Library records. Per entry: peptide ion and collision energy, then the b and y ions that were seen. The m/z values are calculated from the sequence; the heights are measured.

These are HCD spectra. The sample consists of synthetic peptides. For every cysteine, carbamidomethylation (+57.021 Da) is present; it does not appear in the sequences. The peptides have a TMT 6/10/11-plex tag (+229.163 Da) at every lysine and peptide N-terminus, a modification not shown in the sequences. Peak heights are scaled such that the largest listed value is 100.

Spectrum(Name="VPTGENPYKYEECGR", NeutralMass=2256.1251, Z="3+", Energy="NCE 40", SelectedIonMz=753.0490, peak_list=[
    (175.119, 20, "y1"),
    (232.140, 7, "y2"),
    (329.239, 100, "b1"),
    (392.171, 29, "y3"),
    (426.291, 2, "b2"),
    (521.214, 23, "y4"),
    (527.339, 5, "b3"),
    (584.361, 10, "b4"),
    (585.792, 5, "y7++"),
    (650.256, 11, "y5"),
    (667.324, 3, "y8++"),
    (713.403, 18, "b5"),
    (715.850, 31, "y9++"),
    (722.914, 4, "b9++"),
    (772.872, 13, "y10++"),
    (804.445, 2, "b10++"),
    (813.320, 26, "y6"),
    (827.446, 18, "b6"),
    (837.393, 3, "y11++"),
    (865.904, 10, "y12++"),
    (868.967, 2, "b11++"),
    (916.428, 12, "y13++"),
    (924.499, 1, "b7"),
    (933.488, 2, "b12++"),
    (964.954, 59, "y14++"),
    (1042.014, 2, "b14++"),
    (1087.562, 3, "b8"),
    (1170.578, 11, "y7"),
    (1333.641, 5, "y8"),
    (1430.694, 14, "y9"),
    (1544.736, 4, "y10"),
    (1730.801, 3, "y12"),
    (1928.901, 1, "y14")
])

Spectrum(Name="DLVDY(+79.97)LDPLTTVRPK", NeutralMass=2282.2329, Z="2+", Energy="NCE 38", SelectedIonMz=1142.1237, peak_list=[
    (345.197, 54, "b1"),
    (376.276, 10, "y1"),
    (458.281, 39, "b2"),
    (473.328, 24, "y2"),
    (557.350, 23, "b3"),
    (570.869, 14, "y8++"),
    (629.430, 6, "y3"),
    (672.377, 48, "b4"),
    (728.498, 4, "y4"),
    (829.546, 6, "y5"),
    (915.406, 10, "b5"),
    (930.593, 6, "y6"),
    (1028.490, 5, "b6"),
    (1043.677, 1, "y7"),
    (1140.730, 100, "y8"),
    (1143.517, 39, "b7"),
    (1255.757, 6, "y9"),
    (1368.841, 2, "y10"),
    (1611.871, 3, "y11")
])

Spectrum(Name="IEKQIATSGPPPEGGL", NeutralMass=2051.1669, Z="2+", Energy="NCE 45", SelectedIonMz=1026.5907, peak_list=[
    (132.102, 10, "y1"),
    (189.123, 12, "y2"),
    (246.145, 5, "y3"),
    (343.254, 51, "b1"),
    (375.187, 6, "y4"),
    (472.240, 48, "y5"),
    (472.297, 44, "b2"),
    (569.293, 100, "y6"),
    (665.411, 28, "b8++"),
    (666.346, 10, "y7"),
    (693.922, 19, "b9++"),
    (742.448, 1, "b10++"),
    (829.555, 38, "b3"),
    (957.613, 59, "b4"),
    (1070.697, 16, "b5"),
    (1141.734, 12, "b6"),
    (1242.782, 4, "b7"),
    (1329.814, 2, "b8")
])

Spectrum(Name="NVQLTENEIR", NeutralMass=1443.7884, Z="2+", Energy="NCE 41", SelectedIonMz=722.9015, peak_list=[
    (175.119, 98, "y1"),
    (288.203, 97, "y2"),
    (344.213, 100, "b1"),
    (417.246, 7, "y3"),
    (443.282, 57, "b2"),
    (531.289, 37, "y4"),
    (571.340, 95, "b3"),
    (660.331, 6, "y5"),
    (684.424, 43, "b4"),
    (761.379, 15, "y6"),
    (785.472, 21, "b5"),
    (874.463, 16, "y7"),
    (914.514, 20, "b6"),
    (1002.521, 18, "y8"),
    (1028.557, 17, "b7"),
    (1101.590, 17, "y9"),
    (1157.600, 10, "b8")
])

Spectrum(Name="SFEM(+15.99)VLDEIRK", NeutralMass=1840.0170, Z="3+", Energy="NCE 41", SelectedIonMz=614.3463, peak_list=[
    (266.692, 5, "y2++"),
    (317.202, 36, "b1"),
    (323.234, 98, "y3++"),
    (376.276, 65, "y1"),
    (387.755, 100, "y4++"),
    (445.269, 7, "y5++"),
    (464.271, 30, "b2"),
    (501.811, 6, "y6++"),
    (532.377, 3, "y2"),
    (551.345, 18, "y7++"),
    (624.863, 1, "y8++"),
    (645.461, 6, "y3"),
    (689.384, 2, "y9++"),
    (733.382, 3, "b10++"),
    (740.349, 17, "b4"),
    (839.417, 7, "b5"),
    (889.530, 13, "y5"),
    (952.501, 1, "b6"),
    (1002.615, 12, "y6"),
    (1067.528, 3, "b7"),
    (1101.683, 6, "y7"),
    (1196.571, 1, "b8")
])

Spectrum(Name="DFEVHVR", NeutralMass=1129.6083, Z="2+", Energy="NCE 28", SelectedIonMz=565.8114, peak_list=[
    (175.119, 100, "y1"),
    (274.187, 4, "y2"),
    (345.197, 21, "b1"),
    (411.246, 4, "y3"),
    (429.221, 25, "b5++"),
    (478.756, 11, "b6++"),
    (492.266, 3, "b2"),
    (510.315, 25, "y4"),
    (621.308, 33, "b3"),
    (639.357, 3, "y5"),
    (720.377, 15, "b4"),
    (786.426, 17, "y6"),
    (857.435, 17, "b5")
])

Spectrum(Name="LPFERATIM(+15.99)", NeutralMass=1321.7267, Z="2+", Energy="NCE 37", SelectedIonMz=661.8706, peak_list=[
    (166.053, 16, "y1"),
    (279.137, 4, "y2"),
    (343.254, 100, "b1"),
    (436.763, 18, "b5++"),
    (440.307, 3, "b2"),
    (472.282, 5, "b6++"),
    (490.747, 1, "y8++"),
    (522.806, 26, "b7++"),
    (579.348, 22, "b8++"),
    (587.375, 18, "b3"),
    (607.323, 3, "y5"),
    (716.418, 19, "b4"),
    (883.434, 3, "y7"),
    (980.487, 32, "y8"),
    (1044.604, 4, "b7")
])

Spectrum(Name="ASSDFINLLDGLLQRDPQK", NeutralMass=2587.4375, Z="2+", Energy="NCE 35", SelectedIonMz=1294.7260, peak_list=[
    (301.207, 14, "b1"),
    (376.276, 22, "y1"),
    (388.239, 9, "b2"),
    (590.298, 50, "b4"),
    (601.387, 100, "y3"),
    (642.385, 32, "y9++"),
    (716.414, 7, "y4"),
    (737.367, 21, "b5"),
    (850.451, 16, "b6"),
    (964.494, 25, "b7"),
    (994.536, 27, "b16++"),
    (1000.081, 14, "y15++"),
    (1000.574, 33, "y6"),
    (1077.578, 16, "b8"),
    (1190.662, 11, "b9"),
    (1283.763, 98, "y9"),
    (1305.689, 71, "b10"),
    (1398.790, 15, "y10"),
    (1511.874, 9, "y11")
])

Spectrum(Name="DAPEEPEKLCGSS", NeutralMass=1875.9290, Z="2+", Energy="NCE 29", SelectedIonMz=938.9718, peak_list=[
    (345.197, 96, "b1"),
    (410.134, 4, "y4"),
    (416.234, 100, "b2"),
    (513.287, 5, "b3"),
    (523.218, 2, "y5"),
    (553.789, 3, "y8++"),
    (642.330, 30, "b4"),
    (677.866, 46, "b8++"),
    (731.358, 11, "y11++"),
    (734.408, 52, "b9++"),
    (766.877, 5, "y12++"),
    (771.372, 64, "b5"),
    (814.424, 40, "b10++"),
    (842.934, 19, "b11++"),
    (868.425, 3, "b6"),
    (880.476, 22, "y6"),
    (886.451, 42, "b12++"),
    (997.468, 14, "b7"),
    (1009.519, 3, "y7"),
    (1106.571, 68, "y8"),
    (1235.614, 14, "y9"),
    (1364.656, 4, "y10"),
    (1461.709, 36, "y11"),
    (1532.746, 18, "y12")
])

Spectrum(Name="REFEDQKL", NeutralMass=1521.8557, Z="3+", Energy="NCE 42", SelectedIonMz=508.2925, peak_list=[
    (132.102, 8, "y1"),
    (193.639, 10, "b1++"),
    (258.161, 14, "b2++"),
    (331.695, 4, "b3++"),
    (386.271, 11, "b1"),
    (396.216, 21, "b4++"),
    (453.730, 100, "b5++"),
    (489.360, 34, "y2"),
    (515.314, 3, "b2"),
    (517.759, 11, "b6++"),
    (662.382, 2, "b3"),
    (732.445, 10, "y4"),
    (791.425, 6, "b4"),
    (861.488, 2, "y5"),
    (906.452, 19, "b5"),
    (1008.556, 1, "y6"),
    (1034.510, 7, "b6")
])

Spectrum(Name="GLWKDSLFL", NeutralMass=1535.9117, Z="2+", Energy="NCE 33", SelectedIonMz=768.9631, peak_list=[
    (279.170, 5, "y2"),
    (287.192, 6, "b1"),
    (400.276, 10, "b2"),
    (472.310, 9, "b4++"),
    (529.824, 100, "b5++"),
    (573.340, 36, "b6++"),
    (586.355, 5, "b3"),
    (629.882, 72, "b7++"),
    (703.416, 64, "b8++"),
    (951.571, 3, "y6"),
    (1058.640, 1, "b5"),
    (1137.651, 4, "y7"),
    (1250.735, 2, "y8"),
    (1258.756, 1, "b7")
])

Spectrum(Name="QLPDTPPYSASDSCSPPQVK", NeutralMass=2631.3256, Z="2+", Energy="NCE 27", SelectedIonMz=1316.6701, peak_list=[
    (358.229, 32, "b1"),
    (376.276, 50, "y1"),
    (471.313, 91, "b2"),
    (475.344, 10, "y2"),
    (683.393, 100, "b4"),
    (700.456, 5, "y4"),
    (784.440, 73, "b5"),
    (797.508, 59, "y5"),
    (881.493, 3, "b6"),
    (884.540, 10, "y6"),
    (924.954, 14, "y15++"),
    (1044.571, 4, "y7"),
    (1081.517, 8, "y18++"),
    (1131.603, 30, "y8"),
    (1138.059, 6, "y19++"),
    (1141.609, 6, "b8"),
    (1228.641, 3, "b9"),
    (1333.662, 5, "y10"),
    (1404.699, 4, "y11"),
    (1501.737, 12, "b12"),
    (1848.900, 5, "y15"),
    (1949.948, 4, "y16")
])

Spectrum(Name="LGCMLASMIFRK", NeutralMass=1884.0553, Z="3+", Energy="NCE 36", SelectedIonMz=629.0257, peak_list=[
    (340.226, 2, "y3++"),
    (343.254, 20, "b1"),
    (376.276, 32, "y1"),
    (396.768, 4, "y4++"),
    (400.276, 7, "b2"),
    (462.289, 3, "y5++"),
    (505.805, 5, "y6++"),
    (532.377, 3, "y2"),
    (541.323, 5, "y7++"),
    (560.306, 27, "b3"),
    (597.865, 6, "y8++"),
    (679.445, 5, "y3"),
    (691.347, 50, "b4"),
    (743.401, 14, "y10++"),
    (755.401, 13, "b11++"),
    (771.911, 100, "y11++"),
    (792.529, 6, "y4"),
    (804.431, 24, "b5"),
    (875.468, 18, "b6"),
    (923.570, 4, "y5"),
    (962.500, 29, "b7"),
    (1010.602, 16, "y6"),
    (1081.639, 17, "y7"),
    (1093.541, 17, "b8"),
    (1194.723, 7, "y8"),
    (1206.625, 6, "b9"),
    (1325.764, 6, "y9"),
    (1353.693, 3, "b10"),
    (1542.816, 4, "y11")
])

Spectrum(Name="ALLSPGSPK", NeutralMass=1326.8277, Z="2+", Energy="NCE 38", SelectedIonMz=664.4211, peak_list=[
    (301.207, 60, "b1"),
    (357.721, 1, "y5++"),
    (376.276, 10, "y1"),
    (401.237, 2, "y6++"),
    (414.291, 75, "b2"),
    (473.328, 74, "y2"),
    (527.375, 66, "b3"),
    (560.361, 11, "y3"),
    (614.407, 65, "b4"),
    (617.382, 12, "y4"),
    (714.435, 100, "y5"),
    (768.482, 6, "b6"),
    (801.467, 45, "y6"),
    (855.514, 14, "b7"),
    (914.551, 16, "y7"),
    (1027.635, 9, "y8")
])